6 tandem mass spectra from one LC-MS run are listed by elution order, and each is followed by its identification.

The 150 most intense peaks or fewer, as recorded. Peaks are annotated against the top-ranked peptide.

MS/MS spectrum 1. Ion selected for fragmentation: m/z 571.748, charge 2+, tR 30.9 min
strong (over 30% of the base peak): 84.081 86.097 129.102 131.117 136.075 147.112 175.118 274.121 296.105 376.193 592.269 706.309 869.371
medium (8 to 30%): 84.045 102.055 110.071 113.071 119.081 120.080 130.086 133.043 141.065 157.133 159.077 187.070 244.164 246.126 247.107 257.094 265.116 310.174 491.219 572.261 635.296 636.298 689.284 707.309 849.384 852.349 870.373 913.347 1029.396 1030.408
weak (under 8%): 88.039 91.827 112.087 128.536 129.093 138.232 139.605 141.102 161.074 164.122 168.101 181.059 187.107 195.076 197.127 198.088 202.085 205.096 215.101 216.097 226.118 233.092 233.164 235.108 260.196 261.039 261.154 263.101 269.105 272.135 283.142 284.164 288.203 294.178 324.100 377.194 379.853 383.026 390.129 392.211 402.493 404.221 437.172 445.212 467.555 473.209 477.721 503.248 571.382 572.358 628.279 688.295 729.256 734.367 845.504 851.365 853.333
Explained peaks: 175.118 -> y1 +R | 376.193 -> y3 +SN | 491.219 -> y4 +N(+0.98) | 592.269 -> y5 +T | 706.309 -> y6 +N | 869.371 -> y7 +Y | 1029.396 -> y8 +C(+57.02) | 274.121 -> b2 +LC(+57.02) | 272.135 -> y2-NH3 | 473.209 -> y4-H2O | 688.295 -> y6-H2O | 689.284 -> y6-NH3 | 851.365 -> y7-H2O | 852.349 -> y7-NH3 | 246.126 -> a2 | 198.088 -> int. NT-H2O | 216.097 -> int. NT | 296.105 -> int. C(+57.02)Y-CO | 324.100 -> int. C(+57.02)Y | 86.097 -> immonium L/I | 112.087 -> immonium R-NH3 | 133.043 -> immonium C(cam) | 136.075 -> immonium Y | 377.194 -> y3 isotope | 707.309 -> y6 isotope | 870.373 -> y7 isotope | 1030.408 -> y8 isotope
Proposed sequence: LC(+57.02)YNTN(+0.98)SNR
Estimated probability: 0.99
Chemical formula: C45H71N15O18S
Neutral mass: 1141.481 Da

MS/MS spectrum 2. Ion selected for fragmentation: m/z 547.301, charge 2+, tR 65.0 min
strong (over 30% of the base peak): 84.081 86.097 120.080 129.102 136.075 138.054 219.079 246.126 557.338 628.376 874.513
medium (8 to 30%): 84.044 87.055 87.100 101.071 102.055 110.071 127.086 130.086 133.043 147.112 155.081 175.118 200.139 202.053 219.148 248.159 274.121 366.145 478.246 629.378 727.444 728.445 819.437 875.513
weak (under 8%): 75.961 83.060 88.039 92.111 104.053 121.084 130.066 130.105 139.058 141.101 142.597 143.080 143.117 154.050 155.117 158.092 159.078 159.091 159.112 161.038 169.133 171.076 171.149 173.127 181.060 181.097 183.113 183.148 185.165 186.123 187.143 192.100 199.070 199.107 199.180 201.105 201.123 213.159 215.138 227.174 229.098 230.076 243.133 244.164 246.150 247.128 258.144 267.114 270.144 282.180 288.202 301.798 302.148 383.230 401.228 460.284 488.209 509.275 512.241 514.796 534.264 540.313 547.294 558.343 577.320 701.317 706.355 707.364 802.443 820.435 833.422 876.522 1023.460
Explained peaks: 175.118 -> y1 +R | 288.202 -> y2 +L | 460.284 -> y4 +TA | 557.338 -> y5 +P | 628.376 -> y6 +A | 727.444 -> y7 +V | 874.513 -> y8 +F | 219.079 -> b2 +AM(+15.99) | 366.145 -> b3 +F | 158.092 -> y1-NH3 | 540.313 -> y5-NH3 | 155.081 -> b2-CH4SO | 302.148 -> b3-CH4SO | 514.796 -> parent-CH4SO++ | 270.144 -> int. APT | 383.230 -> int. PTAL | 86.097 -> immonium L/I | 104.053 -> immonium M | 120.080 -> immonium F | 87.100 -> immonium L/I isotope | 121.084 -> immonium F isotope | 558.343 -> y5 isotope | 629.378 -> y6 isotope | 728.445 -> y7 isotope | 875.513 -> y8 isotope | 876.522 -> y8 2nd isotope
Proposed sequence: AM(+15.99)FVAPTALR with an M+1 precursor
Estimated probability: 0.99
Chemical formula: C49H81N13O13S
Neutral mass: 1092.587 Da (M+1 peak)

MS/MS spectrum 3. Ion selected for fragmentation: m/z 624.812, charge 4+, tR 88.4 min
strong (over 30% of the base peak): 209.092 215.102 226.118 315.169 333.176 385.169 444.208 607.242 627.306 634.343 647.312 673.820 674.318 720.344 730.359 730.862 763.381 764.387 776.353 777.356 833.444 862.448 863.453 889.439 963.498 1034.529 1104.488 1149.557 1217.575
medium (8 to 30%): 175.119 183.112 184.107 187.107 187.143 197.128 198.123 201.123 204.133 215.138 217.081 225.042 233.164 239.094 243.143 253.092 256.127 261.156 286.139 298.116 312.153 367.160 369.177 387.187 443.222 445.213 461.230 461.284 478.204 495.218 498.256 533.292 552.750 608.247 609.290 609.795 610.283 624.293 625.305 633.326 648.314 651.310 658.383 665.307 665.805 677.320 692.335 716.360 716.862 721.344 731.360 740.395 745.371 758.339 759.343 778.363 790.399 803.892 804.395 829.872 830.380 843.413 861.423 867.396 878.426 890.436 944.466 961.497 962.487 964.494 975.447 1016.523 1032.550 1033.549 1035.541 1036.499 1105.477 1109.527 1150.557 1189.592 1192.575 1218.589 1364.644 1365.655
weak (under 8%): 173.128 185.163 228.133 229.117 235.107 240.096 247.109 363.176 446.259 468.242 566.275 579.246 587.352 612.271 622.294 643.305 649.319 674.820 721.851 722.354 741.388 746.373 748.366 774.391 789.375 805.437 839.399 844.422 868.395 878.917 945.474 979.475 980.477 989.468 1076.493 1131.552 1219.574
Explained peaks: 204.133 -> y2 +GK | 333.176 -> y3 +E | 461.230 -> y4 +Q | 647.312 -> y5 +W | 776.353 -> y6 +E | 889.439 -> y7 +L | 1036.499 -> y8 +F | 878.426 -> y14++ | 243.143 -> b2 +NK | 498.256 -> b5 +PAS | 627.306 -> b6 +E | 740.395 -> b7 +I | 1217.575 -> b11 | 609.290 -> b11++ | 673.820 -> b12++ +E | 730.359 -> b13++ +L | 803.892 -> b14++ +F | 187.107 -> y2-NH3 | 315.169 -> y3-H2O | 443.222 -> y4-H2O | 444.208 -> y4-NH3 | 758.339 -> y6-H2O | 226.118 -> b2-NH3 | 610.283 -> b6-NH3 | 665.307 -> b12-NH3++ | 1189.592 -> a11 | 256.127 -> int. PAS | 363.176 -> int. PQH | 385.169 -> int. PASE | 468.242 -> int. EIPQ | 478.204 -> int. PQHD | 495.218 -> int. HDEL | 607.242 -> int. PQHDE | 445.213 -> y4-NH3 isotope | 608.247 -> int. PQHDE isotope | 609.795 -> b11++ isotope | 648.314 -> y5 isotope | 649.319 -> y5 2nd isotope | 665.805 -> b12-NH3++ isotope | 674.318 -> b12++ isotope | 674.820 -> b12++ 2nd isotope | 730.862 -> b13++ isotope | 731.360 -> b13++ 2nd isotope | 759.343 -> y6-H2O isotope | 777.356 -> y6 isotope | 778.363 -> y6 2nd isotope | 804.395 -> b14++ isotope | 890.436 -> y7 isotope
Proposed sequence: NKPASEIPQHDELFLEWQEGK with an M+1 precursor
Estimated probability: 0.99
Chemical formula: C112H167N29O36
Neutral mass: 2495.219 Da (M+1 peak)

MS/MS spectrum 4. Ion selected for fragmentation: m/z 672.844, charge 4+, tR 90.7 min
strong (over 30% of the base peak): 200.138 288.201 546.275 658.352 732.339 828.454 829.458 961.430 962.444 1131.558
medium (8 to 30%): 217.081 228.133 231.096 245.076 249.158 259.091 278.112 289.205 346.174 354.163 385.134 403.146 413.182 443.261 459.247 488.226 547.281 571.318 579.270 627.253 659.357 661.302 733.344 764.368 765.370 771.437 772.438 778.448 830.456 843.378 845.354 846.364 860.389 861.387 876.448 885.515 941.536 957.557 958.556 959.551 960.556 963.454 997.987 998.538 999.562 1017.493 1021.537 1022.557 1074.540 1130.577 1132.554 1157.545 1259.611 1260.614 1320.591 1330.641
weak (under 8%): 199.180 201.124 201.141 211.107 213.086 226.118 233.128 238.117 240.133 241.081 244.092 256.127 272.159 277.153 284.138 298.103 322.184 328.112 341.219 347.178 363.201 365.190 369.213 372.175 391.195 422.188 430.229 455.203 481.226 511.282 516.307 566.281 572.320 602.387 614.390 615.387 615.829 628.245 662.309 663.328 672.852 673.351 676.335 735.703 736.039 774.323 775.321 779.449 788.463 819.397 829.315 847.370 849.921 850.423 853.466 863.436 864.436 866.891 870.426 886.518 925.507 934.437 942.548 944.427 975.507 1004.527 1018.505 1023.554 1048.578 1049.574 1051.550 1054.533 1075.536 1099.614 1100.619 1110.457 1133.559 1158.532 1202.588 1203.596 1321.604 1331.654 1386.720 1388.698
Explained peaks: 322.184 -> y2 +FR | 459.247 -> y3 +H | 546.275 -> y4 +S | 661.302 -> y5 +D | 732.339 -> y6 +A | 860.389 -> y7 +Q | 961.430 -> y8 +T | 481.226 -> y8++ | 1074.540 -> y9 +I | 1131.558 -> y10 +G | 566.281 -> y10++ | 1202.588 -> y11 +A | 1259.611 -> y12 +G | 1330.641 -> y13 +A | 849.921 -> y17++ | 228.133 -> b2 +NL | 843.378 -> y7-NH3 | 422.188 -> y7-NH3++ | 944.427 -> y8-NH3 | 211.107 -> b2-NH3 | 200.138 -> a2 | 238.117 -> int. PSA-H2O | 256.127 -> int. PSA | 272.159 -> int. SAL | 278.112 -> int. GGY | 369.213 -> int. PSAL | 391.195 -> int. LGGY | 201.141 -> a2 isotope | 547.281 -> y4 isotope | 662.309 -> y5 isotope | 733.344 -> y6 isotope | 850.423 -> y17++ isotope | 861.387 -> y7 isotope | 1075.536 -> y9 isotope | 1132.554 -> y10 isotope | 1133.559 -> y10 2nd isotope | 1203.596 -> y11 isotope | 1260.614 -> y12 isotope | 1331.654 -> y13 isotope
Proposed sequence: NLGGYLDQKPSALAGAGITQADSHFR with an M+1 precursor
Estimated probability: 0.95
Chemical formula: C117H183N35O38
Neutral mass: 2687.347 Da (M+1 peak)

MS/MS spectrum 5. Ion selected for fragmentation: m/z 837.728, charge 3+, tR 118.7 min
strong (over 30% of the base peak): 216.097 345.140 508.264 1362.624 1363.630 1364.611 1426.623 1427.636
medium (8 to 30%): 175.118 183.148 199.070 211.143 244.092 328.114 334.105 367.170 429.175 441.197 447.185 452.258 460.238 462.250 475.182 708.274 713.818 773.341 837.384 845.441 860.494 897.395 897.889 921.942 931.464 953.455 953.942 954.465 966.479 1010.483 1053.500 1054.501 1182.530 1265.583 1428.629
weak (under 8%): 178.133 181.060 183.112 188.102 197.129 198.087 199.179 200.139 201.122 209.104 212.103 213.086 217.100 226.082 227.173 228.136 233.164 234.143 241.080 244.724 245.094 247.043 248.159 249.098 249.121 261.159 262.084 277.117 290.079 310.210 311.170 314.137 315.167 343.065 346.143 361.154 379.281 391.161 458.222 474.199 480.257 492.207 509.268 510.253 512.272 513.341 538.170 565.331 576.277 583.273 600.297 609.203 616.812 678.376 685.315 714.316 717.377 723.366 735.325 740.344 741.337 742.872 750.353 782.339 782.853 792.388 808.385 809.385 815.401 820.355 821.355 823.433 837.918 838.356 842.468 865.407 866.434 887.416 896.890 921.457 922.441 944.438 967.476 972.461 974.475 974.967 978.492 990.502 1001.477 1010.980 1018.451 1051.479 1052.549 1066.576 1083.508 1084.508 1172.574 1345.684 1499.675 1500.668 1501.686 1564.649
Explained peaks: 175.118 -> y1 +R | 508.264 -> y3 +FW | 865.407 -> y6 +IED | 966.479 -> y7 +T | 1053.500 -> y8 +S | 1182.530 -> y9 +E | 1426.623 -> y11 +PM(+15.99) | 713.818 -> y11++ | 782.339 -> y12++ +H | 896.890 -> y14++ +TQ | 953.455 -> y15++ +L | 1083.508 -> y17++ +FI | 216.097 -> b2 +TN | 345.140 -> b3 +E | 492.207 -> b4 +F | 944.438 -> b16++ | 583.273 -> y9-NH3++ | 1362.624 -> y11-CH4SO | 1499.675 -> y12-CH4SO | 773.341 -> y12-H2O++ | 1001.477 -> y16-NH3++ | 198.087 -> b2-H2O | 199.070 -> b2-NH3 | 328.114 -> b3-NH3 | 474.199 -> b4-H2O | 475.182 -> b4-NH3 | 188.102 -> a2 | 837.384 -> parent+++ | 367.170 -> int. TQH | 391.161 -> int. NEF | 480.257 -> int. LTQH | 217.100 -> b2 isotope | 346.143 -> b3 isotope | 509.268 -> y3 isotope | 714.316 -> y11++ isotope | 897.395 -> y14++ isotope | 897.889 -> y14++ 2nd isotope | 967.476 -> y7 isotope | 1054.501 -> y8 isotope | 1363.630 -> y11-CH4SO isotope | 1427.636 -> y11 isotope | 1428.629 -> y11 2nd isotope | 1500.668 -> y12-CH4SO isotope
Proposed sequence: TNEFILTQHPM(+15.99)ESTIEDFWR with an M+1 precursor
Estimated probability: 0.95
Chemical formula: C112H164N28O36S
Neutral mass: 2510.162 Da (M+1 peak)

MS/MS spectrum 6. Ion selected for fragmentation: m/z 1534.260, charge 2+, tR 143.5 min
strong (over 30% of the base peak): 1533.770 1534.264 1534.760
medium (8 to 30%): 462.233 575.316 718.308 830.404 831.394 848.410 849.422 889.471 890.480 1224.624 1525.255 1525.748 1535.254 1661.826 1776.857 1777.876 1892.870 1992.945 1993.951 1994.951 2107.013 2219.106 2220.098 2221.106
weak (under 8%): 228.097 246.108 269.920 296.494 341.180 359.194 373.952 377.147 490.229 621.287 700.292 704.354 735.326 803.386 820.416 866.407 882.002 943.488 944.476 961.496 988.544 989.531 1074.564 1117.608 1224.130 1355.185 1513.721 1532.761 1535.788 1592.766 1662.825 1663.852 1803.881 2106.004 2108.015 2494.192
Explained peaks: 462.233 -> y3 +WEK | 575.316 -> y4 +L | 704.354 -> y5 +E | 889.471 -> y7 +GK | 988.544 -> y8 +V | 1661.826 -> y14 | 1776.857 -> y15 +D | 1992.945 -> y17 +TD | 2106.004 -> y18 +I | 2219.106 -> y19 +L | 246.108 -> b3 +SGT | 359.194 -> b4 +I | 621.287 -> b6 +FD | 735.326 -> b7 +N | 848.410 -> b8 +I | 961.496 -> b9 +L | 1074.564 -> b10 +I | 228.097 -> b3-H2O | 341.180 -> b4-H2O | 718.308 -> b7-NH3 | 830.404 -> b8-H2O | 831.394 -> b8-NH3 | 943.488 -> b9-H2O | 944.476 -> b9-NH3 | 866.407 -> b16-H2O++ | 1803.881 -> b17-NH3 | 820.416 -> a8 | 1525.255 -> parent-NH3++ | 377.147 -> int. FDN | 490.229 -> int. IFDN | 890.480 -> y7 isotope | 1525.748 -> parent-NH3++ isotope | 1662.825 -> y14 isotope | 1993.951 -> y17 isotope | 1994.951 -> y17 2nd isotope | 2107.013 -> y18 isotope | 2108.015 -> y18 2nd isotope | 2220.098 -> y19 isotope | 2221.106 -> y19 2nd isotope
Proposed sequence: SGTIFDNILITDDESKAEEVGKELWEK with an M+1 precursor
Estimated probability: 0.99
Chemical formula: C135H212N32O49
Neutral mass: 3066.505 Da (M+1 peak)

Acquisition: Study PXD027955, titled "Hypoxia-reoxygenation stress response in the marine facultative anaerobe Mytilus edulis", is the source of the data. The sample originates from Mytilus edulis. Conditions of this sample: material: digestive gland mitochondria; extract: phosphoprotein enrichment; treatment: normoxic control. Protease for the digest: trypsin. Acquired on Q Exactive.